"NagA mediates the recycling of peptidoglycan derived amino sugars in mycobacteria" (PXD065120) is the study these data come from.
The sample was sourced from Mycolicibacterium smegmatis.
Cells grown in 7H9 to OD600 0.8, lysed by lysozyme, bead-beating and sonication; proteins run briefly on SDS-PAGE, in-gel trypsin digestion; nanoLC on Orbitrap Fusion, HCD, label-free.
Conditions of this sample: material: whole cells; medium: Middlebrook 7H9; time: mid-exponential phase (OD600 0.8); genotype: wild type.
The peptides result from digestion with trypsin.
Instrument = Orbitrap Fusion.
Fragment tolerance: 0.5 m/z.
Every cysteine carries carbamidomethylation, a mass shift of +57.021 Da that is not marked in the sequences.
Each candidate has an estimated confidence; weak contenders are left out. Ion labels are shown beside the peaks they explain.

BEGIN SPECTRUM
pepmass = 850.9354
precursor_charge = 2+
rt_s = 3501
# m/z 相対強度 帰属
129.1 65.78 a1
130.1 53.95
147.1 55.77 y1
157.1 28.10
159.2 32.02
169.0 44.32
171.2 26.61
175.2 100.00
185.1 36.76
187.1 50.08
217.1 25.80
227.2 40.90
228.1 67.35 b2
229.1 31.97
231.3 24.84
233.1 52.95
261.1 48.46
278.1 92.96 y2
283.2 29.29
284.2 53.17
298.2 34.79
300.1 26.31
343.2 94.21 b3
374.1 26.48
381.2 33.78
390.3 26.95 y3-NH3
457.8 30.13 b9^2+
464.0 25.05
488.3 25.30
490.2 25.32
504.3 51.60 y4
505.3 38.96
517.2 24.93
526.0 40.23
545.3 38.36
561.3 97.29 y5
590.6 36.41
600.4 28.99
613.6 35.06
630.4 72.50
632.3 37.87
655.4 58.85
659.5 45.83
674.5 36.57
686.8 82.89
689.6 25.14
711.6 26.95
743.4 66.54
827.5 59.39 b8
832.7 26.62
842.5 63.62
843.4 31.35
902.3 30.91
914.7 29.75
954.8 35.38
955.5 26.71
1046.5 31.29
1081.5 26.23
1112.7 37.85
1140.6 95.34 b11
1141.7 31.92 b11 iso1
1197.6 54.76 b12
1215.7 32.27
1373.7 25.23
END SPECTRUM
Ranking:
1. RADGAQIDSLLGPEMK, 99%
Mods: none
Theoretical neutral mass: 1699.8563 Da
Bonds covered: 8 of 15
Species: Mycolicibacterium smegmatis